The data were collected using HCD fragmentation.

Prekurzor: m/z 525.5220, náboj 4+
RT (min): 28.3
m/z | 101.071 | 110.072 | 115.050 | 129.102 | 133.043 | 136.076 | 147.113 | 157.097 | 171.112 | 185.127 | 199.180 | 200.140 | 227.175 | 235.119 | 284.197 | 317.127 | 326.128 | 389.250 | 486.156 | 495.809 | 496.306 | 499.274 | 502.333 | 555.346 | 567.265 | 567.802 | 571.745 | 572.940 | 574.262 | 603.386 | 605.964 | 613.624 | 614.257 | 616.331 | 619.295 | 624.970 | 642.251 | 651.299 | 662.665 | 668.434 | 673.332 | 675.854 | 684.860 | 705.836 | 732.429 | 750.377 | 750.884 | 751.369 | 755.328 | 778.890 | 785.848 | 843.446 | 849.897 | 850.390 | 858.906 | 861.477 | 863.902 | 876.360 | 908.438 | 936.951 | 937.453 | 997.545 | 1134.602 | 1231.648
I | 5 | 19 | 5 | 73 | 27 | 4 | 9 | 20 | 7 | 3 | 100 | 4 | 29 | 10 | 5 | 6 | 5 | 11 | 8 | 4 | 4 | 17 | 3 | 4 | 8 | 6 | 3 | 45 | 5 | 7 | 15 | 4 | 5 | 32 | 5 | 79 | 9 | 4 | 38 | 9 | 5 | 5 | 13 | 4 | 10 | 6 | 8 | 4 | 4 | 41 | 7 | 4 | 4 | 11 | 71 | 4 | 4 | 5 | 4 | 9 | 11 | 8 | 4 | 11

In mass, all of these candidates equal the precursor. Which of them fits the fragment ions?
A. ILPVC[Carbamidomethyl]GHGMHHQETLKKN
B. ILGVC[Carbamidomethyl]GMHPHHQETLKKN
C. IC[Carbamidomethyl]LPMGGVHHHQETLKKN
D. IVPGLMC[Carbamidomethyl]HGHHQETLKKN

Final answer: B, ILGVC[Carbamidomethyl]GMHPHHQETLKKN.

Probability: 99%
Peak labels:
- imm(Q), 101.071
- imm(H), 110.072
- y1-18, 115.050
- GV-28 internal, 129.102
- imm(C(cam)), 133.043
- GV internal, 157.097
- LG internal, 171.112
- a2, 199.180
- b2, 227.175
- HP internal, 235.119
- b3, 284.197
- GVC[Carbamidomethyl] internal, 317.127
- GMH internal, 326.128
- y3, 389.250
- C[Carbamidomethyl]GMH internal, 486.156
- y8^2, 499.274
- y4, 502.333
- y9^2, 567.802
- y14^3, 572.940
- y5, 603.386
- y15^3, 605.964
- y10^2, 616.331
- y16^3, 624.970
- y17^3, 662.665
- y11-18^2, 675.854
- y11^2, 684.860
- y6, 732.429
- y12^2, 750.377
- y12^2 isotope, 750.884
- y13^2, 778.890
- y14-18^2, 849.897
- y14^2, 858.906
- y15^2, 908.438
- y16^2, 936.951
- y16^2 isotope, 937.453
- y8, 997.545
- y9, 1134.602
- y10, 1231.648